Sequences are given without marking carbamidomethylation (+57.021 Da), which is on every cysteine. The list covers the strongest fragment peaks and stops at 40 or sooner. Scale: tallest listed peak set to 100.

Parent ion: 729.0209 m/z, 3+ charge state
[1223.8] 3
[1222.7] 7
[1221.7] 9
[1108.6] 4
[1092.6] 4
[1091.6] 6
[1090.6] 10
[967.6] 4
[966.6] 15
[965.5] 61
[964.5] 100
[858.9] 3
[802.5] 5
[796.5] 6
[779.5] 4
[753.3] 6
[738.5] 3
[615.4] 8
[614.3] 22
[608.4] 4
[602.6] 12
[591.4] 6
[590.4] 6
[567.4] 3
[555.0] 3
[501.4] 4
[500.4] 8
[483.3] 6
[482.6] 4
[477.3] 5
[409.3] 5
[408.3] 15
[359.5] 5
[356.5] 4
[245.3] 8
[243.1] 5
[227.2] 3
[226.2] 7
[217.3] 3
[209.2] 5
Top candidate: NKEEIPFYSIPEFEEWK
P(correct): 99%
Chemical formula: C104H145N21O31
Mass error: -0.3 ppm
Matched intensity: 64%
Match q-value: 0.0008
Source protein: DNA topoisomerase 2-alpha (TOP2A, O42130)
Position in protein: 584-600
Taxon: Gallus gallus
Observed mass: 2184.041 Da
Peak labels:
964.5: y7
243.1: b2
614.3: b5
356.5: b6++
1108.6: b9
555.0: b9++
1221.7: b10
226.2: b2-NH3
1090.6: b9-H2O
602.6: b10-H2O++ or b10-NH3++
615.4: b5 M+1
965.5: y7 M+1
1091.6: b9-H2O M+1
1222.7: b10 M+1

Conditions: Sample from Gallus gallus. The study uses SILAC-based quantitative proteomics to characterise the protein composition of the mitotic chromosome scaffold in chicken cells. Heavy-labelled (Arg10/Lys8) and light samples are mixed and measured together, so each run holds several conditions. SILAC labelling (Arg10, Lys8), chromosome scaffold isolation; LC-MS/MS on LTQ Orbitrap Velos with CID and ion trap MS2. Proteins were proteolysed with trypsin. Instrument | LTQ Orbitrap Velos. MS2 resolution: low (0.5 m/z tolerance).